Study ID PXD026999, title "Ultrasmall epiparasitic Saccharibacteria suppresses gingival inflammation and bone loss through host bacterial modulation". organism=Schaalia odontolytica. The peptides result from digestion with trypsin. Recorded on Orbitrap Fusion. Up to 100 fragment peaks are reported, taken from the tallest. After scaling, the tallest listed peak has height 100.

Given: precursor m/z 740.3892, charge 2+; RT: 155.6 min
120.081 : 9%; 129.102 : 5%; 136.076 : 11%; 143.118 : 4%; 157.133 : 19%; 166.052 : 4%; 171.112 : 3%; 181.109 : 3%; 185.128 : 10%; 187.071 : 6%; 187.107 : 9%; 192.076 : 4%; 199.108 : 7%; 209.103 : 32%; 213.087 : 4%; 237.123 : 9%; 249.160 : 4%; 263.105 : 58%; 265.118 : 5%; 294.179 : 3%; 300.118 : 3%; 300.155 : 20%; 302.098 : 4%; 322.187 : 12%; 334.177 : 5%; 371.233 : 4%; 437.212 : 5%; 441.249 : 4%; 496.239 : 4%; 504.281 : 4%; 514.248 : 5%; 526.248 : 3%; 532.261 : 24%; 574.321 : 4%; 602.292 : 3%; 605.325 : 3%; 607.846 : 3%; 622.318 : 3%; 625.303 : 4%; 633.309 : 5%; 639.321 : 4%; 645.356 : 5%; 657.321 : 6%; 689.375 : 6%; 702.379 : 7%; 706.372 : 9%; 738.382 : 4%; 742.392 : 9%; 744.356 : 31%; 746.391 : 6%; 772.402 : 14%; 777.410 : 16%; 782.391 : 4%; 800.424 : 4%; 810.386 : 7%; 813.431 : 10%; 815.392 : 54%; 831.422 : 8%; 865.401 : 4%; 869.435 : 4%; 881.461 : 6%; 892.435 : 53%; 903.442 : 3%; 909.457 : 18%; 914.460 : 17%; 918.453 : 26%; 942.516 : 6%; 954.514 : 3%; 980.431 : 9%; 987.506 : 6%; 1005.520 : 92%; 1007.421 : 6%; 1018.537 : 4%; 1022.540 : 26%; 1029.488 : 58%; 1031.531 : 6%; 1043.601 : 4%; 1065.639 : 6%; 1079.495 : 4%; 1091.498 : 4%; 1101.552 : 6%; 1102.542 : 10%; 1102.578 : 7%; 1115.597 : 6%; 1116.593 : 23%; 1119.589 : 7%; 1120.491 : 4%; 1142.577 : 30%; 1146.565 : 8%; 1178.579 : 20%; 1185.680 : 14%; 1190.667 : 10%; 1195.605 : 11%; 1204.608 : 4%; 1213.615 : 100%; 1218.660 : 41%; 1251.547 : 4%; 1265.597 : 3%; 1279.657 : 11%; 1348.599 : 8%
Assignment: LGYVAYAPLPDSTL 0.75; else something unlisted 0.25
Neutral mass: 1478.764 Da
Matched peaks:
1142.58 → b(11)-H2O+
532.26 → y(5)+
136.08 → imm Y
813.43 → y(8)+
742.39 → y(7)+
514.25 → y(5)-H2O+
334.18 → b(3)+
143.12 → a(2)+
738.38 → b(7)+
504.28 → b(5)+
171.11 → b(2)+